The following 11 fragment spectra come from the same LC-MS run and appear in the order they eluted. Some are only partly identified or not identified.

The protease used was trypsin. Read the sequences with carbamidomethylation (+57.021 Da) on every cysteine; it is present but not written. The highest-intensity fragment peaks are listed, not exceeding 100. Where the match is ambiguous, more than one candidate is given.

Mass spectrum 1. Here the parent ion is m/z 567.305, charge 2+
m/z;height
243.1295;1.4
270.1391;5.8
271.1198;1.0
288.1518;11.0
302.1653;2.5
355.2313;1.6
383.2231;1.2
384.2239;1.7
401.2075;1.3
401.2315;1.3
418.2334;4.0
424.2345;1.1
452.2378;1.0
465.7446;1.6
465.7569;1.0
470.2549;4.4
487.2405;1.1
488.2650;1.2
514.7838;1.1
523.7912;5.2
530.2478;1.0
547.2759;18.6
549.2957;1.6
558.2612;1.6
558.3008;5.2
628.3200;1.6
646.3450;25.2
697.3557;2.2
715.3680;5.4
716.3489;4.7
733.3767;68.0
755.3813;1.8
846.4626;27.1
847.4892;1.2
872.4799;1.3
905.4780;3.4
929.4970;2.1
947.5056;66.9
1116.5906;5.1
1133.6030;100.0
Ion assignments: b3-H2O 270.1391 | b3 288.1518 | int(TLS) 302.1653 | b4-H2O 383.2231 | y3-NH3 401.2075 | b4 401.2315 | y3 418.2334 | y8-NH3^2 465.7446 | b5-H2O 470.2549 | b5 488.2650 | y9-H2O^2 514.7838 | y9^2 523.7912 | y4-NH3 530.2478 | y4 547.2759 | precursor-H2O^2 558.3008 | y5 646.3450 | y6-H2O 715.3680 | y6-NH3 716.3489 | y6 733.3767 | y7 846.4626 | y8-H2O 929.4970 | y8 947.5056 | precursor 1133.6030
Call: SVTLSVEKDR
Chance of being right: 99%
PTMs: none; Chemical formula: C47H84N14O18

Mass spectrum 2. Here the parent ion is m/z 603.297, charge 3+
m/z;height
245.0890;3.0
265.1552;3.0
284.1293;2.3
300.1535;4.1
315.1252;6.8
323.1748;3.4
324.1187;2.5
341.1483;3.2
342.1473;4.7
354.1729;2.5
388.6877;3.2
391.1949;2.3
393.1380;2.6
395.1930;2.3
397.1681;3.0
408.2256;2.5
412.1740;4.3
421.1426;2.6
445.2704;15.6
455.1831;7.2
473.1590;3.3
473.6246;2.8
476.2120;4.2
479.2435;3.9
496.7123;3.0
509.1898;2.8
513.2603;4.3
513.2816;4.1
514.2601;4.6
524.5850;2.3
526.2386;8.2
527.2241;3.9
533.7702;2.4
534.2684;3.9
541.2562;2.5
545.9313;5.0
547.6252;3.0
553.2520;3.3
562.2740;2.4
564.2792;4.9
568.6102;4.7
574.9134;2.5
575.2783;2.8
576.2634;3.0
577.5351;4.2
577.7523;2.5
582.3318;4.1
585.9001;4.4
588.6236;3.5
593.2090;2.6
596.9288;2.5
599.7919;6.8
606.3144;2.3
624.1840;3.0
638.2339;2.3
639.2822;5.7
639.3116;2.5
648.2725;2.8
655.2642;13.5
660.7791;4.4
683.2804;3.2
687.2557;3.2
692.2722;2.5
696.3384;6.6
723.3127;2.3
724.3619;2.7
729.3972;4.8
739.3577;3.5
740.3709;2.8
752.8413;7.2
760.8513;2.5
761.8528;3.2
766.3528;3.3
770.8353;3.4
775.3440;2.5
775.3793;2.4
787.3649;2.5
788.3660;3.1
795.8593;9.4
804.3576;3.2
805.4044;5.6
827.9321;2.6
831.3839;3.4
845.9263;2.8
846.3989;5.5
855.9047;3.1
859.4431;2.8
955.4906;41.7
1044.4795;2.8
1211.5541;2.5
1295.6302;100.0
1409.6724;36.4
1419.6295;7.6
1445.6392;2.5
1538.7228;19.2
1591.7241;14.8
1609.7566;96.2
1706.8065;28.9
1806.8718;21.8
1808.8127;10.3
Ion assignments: int(VAQ[+0.9840]) 300.1535 | int(AQ[+0.9840]N) 315.1252 | y4 445.2704 | int(Q[+0.9840]NPN) 455.1831 | b5 513.2603 | y9-H2O^2 533.7702 | y9-NH3^2 534.2684 | y5 582.3318 | y10^2 599.7919 | int(PEFHQ) 639.2822 | y11-H2O^2 639.3116 | y12-H2O^2 696.3384 | b7 724.3619 | y6 729.3972 | y13-H2O^2 760.8513 | b15^2 831.3839 | y15-H2O^2 845.9263 | y15-NH3^2 846.3989 | y8 955.4906 | y11 1295.6302 | y12 1409.6724 | y13 1538.7228 | y14-H2O 1591.7241 | y14 1609.7566
Call: VVAQ[+0.9840]NPNEPEFHQAVK
Chance of being right: 60%
Alternatives: VVAQN[+0.9840]PNEPEFHQAVK - 35%
The doubt is over which residue is modified.

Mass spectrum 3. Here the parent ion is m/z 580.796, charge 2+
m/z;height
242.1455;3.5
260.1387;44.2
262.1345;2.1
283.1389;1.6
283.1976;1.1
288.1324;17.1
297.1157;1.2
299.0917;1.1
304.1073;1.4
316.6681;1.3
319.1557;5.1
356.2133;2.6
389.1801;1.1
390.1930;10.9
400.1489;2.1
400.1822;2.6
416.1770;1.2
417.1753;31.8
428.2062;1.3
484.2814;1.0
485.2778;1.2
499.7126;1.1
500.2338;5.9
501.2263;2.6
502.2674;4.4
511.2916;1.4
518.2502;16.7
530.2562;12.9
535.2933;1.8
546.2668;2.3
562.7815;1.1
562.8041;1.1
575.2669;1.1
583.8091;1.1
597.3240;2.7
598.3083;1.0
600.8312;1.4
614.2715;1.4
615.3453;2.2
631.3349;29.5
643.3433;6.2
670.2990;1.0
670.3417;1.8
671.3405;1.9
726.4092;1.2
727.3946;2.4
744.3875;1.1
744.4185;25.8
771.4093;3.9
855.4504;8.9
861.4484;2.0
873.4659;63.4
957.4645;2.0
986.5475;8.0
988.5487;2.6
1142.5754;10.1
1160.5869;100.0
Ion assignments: int(LQ) 242.1455 | a2 260.1387 | b2 288.1324 | y3 319.1557 | int(IEL) 356.2133 | a3 389.1801 | y4 390.1930 | b3 417.1753 | y5-H2O 500.2338 | y5-NH3 501.2263 | a4 502.2674 | y5 518.2502 | b4 530.2562 | a5 615.3453 | y6 631.3349 | b5 643.3433 | y7-H2O 726.4092 | y7-NH3 727.3946 | y7 744.4185 | b6 771.4093 | y8-H2O 855.4504 | y8 873.4659 | b8 957.4645 | y9 986.5475 | precursor 1160.5869
Call: [+43.0058]-MIELLQADGK
Chance of being right: 85%
PTMs: carbamylation on the N-terminus; Chemical formula: C49H85N13O17S

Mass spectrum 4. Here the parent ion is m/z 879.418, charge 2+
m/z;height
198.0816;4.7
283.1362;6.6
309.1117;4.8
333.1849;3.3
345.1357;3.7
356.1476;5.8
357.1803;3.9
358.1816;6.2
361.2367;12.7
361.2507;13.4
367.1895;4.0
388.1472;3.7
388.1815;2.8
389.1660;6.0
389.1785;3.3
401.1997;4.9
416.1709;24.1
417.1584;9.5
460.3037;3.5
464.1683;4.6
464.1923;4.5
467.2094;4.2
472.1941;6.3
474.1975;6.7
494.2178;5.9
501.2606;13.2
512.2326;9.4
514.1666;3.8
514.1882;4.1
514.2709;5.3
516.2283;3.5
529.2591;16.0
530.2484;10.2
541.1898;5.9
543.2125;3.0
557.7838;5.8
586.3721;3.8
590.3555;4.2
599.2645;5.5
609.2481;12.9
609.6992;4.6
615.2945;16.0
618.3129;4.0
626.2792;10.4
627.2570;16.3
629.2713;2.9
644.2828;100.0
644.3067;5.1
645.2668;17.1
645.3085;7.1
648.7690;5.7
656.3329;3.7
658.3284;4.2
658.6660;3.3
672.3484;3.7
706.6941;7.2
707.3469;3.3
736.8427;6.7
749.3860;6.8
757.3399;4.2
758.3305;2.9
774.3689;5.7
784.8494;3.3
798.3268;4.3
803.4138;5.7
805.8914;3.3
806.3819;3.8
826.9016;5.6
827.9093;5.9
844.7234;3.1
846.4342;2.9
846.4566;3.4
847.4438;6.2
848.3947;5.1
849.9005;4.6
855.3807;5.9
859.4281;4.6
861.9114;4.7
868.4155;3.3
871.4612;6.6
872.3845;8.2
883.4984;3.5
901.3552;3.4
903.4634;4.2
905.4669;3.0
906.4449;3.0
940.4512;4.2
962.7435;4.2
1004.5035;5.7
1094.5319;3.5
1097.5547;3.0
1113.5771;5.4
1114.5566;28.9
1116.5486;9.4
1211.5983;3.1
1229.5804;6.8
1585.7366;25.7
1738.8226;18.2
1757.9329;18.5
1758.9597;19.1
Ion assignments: y3 361.2507 | a4 388.1815 | b4 416.1709 | b5-NH3 512.2326 | b5 529.2591 | y10^2 557.7838 | y11^2 615.2945 | b6-H2O 626.2792 | b6-NH3 627.2570 | b6 644.2828 | y6 749.3860 | y7 846.4342 | b8 855.3807 | y8 903.4634 | y10 1114.5566 | y11 1229.5804 | y14 1585.7366
Call: ATNELDPNGPCQ[+0.9840]VITK
Chance of being right: 65%

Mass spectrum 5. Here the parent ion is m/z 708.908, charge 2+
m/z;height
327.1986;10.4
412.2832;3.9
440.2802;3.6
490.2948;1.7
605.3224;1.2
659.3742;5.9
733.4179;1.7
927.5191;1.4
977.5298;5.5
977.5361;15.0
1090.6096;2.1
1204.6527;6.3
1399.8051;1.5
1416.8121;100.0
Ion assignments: b3 327.1986 | b4 440.2802 | y4 490.2948 | y5 605.3224 | y11^2 659.3742 | y6 733.4179 | b8 927.5191 | y8 977.5361 | y9 1090.6096 | y10 1204.6527 | precursor 1416.8121
Call: VLNLPFKDTISR[+14.0157]
Chance of being right: 80%

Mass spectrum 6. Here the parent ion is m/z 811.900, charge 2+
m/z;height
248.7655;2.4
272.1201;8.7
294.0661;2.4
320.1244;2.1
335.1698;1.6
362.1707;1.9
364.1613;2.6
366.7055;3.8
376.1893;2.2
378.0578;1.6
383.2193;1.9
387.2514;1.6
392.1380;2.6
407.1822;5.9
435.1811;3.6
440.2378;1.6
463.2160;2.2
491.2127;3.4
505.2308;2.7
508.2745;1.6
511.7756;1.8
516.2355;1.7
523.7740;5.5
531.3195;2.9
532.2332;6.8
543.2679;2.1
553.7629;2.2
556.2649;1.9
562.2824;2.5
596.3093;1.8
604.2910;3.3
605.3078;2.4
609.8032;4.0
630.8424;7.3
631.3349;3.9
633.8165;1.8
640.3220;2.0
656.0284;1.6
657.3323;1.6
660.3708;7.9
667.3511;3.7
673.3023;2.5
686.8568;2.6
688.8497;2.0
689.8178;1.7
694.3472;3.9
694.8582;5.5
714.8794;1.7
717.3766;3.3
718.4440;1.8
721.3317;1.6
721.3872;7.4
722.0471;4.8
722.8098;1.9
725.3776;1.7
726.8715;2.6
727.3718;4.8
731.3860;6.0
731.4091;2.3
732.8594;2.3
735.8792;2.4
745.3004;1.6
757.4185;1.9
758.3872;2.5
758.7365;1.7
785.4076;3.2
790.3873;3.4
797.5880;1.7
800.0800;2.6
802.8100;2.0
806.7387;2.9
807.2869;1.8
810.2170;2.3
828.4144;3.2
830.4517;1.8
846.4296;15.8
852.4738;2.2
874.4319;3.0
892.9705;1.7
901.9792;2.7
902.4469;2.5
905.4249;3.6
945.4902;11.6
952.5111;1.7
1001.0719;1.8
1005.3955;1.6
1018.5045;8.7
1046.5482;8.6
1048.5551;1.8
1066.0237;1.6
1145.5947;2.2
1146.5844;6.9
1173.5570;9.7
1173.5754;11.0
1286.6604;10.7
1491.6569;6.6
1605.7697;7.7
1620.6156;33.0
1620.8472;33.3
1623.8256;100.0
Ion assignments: a4 463.2160 | b4 491.2127 | b5 604.2910 | y5 605.3078 | b6 717.3766 | y7 790.3873 | y8 905.4249 | y9 1018.5045
Call: VEDFILDNATVEEK isolated at M+1
Chance of being right: 60%

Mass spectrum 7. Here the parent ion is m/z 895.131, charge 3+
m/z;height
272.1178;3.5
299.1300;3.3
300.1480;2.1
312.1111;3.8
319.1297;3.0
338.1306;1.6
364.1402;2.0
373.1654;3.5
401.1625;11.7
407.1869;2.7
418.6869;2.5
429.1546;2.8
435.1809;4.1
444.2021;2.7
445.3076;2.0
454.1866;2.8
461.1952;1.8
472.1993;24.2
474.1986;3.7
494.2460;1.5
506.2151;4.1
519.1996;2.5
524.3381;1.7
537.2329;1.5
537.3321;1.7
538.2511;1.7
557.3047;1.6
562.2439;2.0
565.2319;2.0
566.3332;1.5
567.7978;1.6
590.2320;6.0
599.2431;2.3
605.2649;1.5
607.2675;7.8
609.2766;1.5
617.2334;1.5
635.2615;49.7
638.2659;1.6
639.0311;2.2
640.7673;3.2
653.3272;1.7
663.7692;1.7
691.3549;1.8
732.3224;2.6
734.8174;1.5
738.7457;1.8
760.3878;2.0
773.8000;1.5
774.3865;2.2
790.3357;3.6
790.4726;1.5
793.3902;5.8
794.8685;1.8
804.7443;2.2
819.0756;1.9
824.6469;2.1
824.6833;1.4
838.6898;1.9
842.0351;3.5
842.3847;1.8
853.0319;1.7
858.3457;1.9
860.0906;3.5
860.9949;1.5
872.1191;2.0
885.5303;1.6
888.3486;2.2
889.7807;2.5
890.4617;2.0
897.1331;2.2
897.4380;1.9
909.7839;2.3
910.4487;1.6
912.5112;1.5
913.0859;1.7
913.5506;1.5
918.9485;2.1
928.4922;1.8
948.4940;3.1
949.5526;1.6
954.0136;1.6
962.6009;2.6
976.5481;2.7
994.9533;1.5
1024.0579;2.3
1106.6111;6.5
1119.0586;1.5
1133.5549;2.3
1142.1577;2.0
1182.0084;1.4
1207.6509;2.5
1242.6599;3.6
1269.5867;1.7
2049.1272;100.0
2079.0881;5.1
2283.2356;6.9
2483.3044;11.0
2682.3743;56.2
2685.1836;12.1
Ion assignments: b4 401.1625 | y4 445.3076 | b5-H2O 454.1866 | b5 472.1993 | a6 607.2675 | b6 635.2615 | b7 732.3224 | y18^2 976.5481 | y20^2 1106.6111 | y19 2049.1272 | y21 2283.2356 | y23 2483.3044
Call: AEAEAYPGPSLIIAYAPCINHGIKK
Chance of being right: 45%

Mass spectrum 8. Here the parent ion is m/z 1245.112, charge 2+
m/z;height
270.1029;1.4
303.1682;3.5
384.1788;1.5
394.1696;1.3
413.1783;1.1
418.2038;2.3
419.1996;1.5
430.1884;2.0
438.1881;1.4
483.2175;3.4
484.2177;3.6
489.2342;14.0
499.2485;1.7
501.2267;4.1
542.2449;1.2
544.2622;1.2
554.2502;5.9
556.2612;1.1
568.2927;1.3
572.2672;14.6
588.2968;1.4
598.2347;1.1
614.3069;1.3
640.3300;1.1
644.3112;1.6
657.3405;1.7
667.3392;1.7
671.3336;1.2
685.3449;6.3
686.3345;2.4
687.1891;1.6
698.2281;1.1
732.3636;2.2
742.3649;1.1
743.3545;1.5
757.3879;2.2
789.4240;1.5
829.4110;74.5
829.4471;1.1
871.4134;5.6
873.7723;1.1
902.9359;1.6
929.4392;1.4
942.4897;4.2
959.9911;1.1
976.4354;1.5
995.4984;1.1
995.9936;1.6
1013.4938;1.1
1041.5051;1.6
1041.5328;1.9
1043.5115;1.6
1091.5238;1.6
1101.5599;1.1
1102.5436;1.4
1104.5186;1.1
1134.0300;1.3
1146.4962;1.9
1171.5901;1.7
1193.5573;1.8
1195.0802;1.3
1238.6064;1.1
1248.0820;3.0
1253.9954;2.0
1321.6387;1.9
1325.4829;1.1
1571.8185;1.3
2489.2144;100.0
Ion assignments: no assignments
Call: no reliable match

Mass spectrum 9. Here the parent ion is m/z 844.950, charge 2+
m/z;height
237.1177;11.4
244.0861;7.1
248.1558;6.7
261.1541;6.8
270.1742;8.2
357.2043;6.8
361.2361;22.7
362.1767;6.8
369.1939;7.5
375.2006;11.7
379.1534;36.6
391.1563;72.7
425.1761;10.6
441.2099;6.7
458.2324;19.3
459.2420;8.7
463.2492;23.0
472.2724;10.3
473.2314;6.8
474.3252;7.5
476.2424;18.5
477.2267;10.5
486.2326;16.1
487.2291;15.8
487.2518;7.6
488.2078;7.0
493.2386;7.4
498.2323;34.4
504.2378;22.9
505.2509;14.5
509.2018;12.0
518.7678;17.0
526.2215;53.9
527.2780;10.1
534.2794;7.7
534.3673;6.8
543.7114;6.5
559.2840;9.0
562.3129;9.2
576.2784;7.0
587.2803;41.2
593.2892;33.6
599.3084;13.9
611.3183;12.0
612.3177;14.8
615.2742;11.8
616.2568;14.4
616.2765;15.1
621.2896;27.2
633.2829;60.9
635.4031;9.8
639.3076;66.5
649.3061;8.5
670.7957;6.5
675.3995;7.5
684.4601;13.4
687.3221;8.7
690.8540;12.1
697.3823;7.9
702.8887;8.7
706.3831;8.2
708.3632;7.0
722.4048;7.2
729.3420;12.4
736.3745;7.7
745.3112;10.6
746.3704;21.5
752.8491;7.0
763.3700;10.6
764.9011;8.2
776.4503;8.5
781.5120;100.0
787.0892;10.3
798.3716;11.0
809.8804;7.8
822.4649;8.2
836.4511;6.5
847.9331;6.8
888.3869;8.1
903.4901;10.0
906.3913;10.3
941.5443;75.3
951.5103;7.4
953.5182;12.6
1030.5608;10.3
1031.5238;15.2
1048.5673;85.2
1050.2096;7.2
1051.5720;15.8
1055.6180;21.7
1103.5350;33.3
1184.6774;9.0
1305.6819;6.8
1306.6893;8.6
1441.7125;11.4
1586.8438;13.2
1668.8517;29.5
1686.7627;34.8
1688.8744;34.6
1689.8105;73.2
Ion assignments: b2 244.0861 | y2 248.1558 | y3 361.2361 | int(NFI) 375.2006 | b3 391.1563 | y4 474.3252 | b4-H2O 486.2326 | b4 504.2378 | b5-H2O 615.2742 | b5-NH3 616.2568 | b5-H2O 13C 616.2765 | b5 633.2829 | int(PPLIIT) 635.4031 | y6 684.4601 | y12^2 722.4048 | b6-NH3 729.3420 | b6 746.3704 | y7 781.5120 | b7-H2O 888.3869 | b7 906.3913 | y8 941.5443
Call: ENFIEICPPLIITK isolated at M+2
Chance of being right: 99%
PTMs: only the fixed ones; Chemical formula: C78H127N17O22S

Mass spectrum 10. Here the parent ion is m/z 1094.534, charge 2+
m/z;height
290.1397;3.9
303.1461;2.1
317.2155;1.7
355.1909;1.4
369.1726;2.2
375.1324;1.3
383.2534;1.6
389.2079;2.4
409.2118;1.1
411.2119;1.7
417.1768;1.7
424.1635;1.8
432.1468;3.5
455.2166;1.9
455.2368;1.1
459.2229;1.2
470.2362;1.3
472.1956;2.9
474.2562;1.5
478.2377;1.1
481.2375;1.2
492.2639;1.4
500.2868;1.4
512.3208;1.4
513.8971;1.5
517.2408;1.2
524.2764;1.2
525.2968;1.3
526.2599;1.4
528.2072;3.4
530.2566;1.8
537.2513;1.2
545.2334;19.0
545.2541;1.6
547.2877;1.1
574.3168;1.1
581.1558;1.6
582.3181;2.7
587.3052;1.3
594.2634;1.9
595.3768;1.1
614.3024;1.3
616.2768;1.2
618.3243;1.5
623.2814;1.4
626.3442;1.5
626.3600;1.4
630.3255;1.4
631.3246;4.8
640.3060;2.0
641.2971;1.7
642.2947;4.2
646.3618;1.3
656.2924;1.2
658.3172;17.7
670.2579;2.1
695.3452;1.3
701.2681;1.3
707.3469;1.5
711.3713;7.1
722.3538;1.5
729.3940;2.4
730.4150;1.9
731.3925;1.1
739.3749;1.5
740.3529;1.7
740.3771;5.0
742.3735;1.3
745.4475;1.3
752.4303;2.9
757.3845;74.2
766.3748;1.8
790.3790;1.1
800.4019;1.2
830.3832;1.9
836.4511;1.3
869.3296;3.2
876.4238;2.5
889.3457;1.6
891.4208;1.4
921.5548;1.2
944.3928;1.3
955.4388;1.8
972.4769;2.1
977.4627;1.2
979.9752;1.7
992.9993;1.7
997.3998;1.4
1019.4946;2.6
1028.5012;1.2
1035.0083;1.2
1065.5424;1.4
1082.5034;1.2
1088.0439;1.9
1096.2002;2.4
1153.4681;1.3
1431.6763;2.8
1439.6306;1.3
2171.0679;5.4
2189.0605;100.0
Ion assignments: y2 290.1397 | b3 375.1324 | y3 389.2079 | b4 432.1468 | a5 517.2408 | b5-NH3 528.2072 | b5 545.2334 | a6 630.3255 | b6-H2O 640.3060 | b6-NH3 641.2971 | b6 658.3172 | y12-H2O^2 707.3469 | a7 729.3940 | b7-H2O 739.3749 | b7-NH3 740.3529 | b7 757.3845 | y7 876.4238 | y8 977.4627 | y12 1431.6763
Call: MDQGLLVPDELTCDLVVDR
Chance of being right: 85%
PTMs: only the fixed ones; Chemical formula: C92H154N24O33S2

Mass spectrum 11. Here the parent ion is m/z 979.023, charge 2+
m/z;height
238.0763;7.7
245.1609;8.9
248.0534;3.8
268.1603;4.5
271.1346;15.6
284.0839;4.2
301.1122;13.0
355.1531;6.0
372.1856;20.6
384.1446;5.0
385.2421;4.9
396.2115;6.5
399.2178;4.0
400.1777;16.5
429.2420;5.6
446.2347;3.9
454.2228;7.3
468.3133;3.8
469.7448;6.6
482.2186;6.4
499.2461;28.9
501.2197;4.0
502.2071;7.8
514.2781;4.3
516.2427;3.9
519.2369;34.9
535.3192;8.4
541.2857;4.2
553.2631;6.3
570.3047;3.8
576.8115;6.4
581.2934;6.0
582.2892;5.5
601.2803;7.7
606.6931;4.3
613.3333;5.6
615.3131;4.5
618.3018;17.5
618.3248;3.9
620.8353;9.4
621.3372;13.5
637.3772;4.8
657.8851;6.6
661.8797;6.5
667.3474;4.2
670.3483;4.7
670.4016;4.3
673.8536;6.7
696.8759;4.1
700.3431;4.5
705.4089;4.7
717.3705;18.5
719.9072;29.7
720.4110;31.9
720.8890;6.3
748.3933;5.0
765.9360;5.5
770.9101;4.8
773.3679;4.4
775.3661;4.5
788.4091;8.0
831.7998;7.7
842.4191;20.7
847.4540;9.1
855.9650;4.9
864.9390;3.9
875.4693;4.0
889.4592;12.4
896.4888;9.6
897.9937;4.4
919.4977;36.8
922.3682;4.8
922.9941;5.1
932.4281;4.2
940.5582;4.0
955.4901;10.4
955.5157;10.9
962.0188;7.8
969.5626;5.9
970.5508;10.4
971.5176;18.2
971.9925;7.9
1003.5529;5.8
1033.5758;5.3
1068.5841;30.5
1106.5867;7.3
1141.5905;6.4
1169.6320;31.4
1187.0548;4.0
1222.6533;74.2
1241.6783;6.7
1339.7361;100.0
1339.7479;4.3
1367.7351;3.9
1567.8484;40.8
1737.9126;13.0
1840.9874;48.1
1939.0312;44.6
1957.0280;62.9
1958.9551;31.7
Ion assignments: int(EGN) 301.1122 | y4-H2O 372.1856 | int(LTAV) 385.2421 | int(AVVE) 399.2178 | int(VEGN) 400.1777 | int(PTPTG) 454.2228 | y5-NH3 502.2071 | y5 519.2369 | y6-NH3 601.2803 | y6 618.3018 | y7-NH3 700.3431 | y7 717.3705 | y8 788.4091 | b9 842.4191 | y9 889.4592 | b11 1068.5841 | b12 1169.6320 | b13-H2O 1222.6533 | b14 1339.7479 | b16 1567.8484 | precursor 1957.0280
Call: VPTPTGSTTILTAVVEGNVT
Chance of being right: 90%
PTMs: none; Chemical formula: C85H145N21O31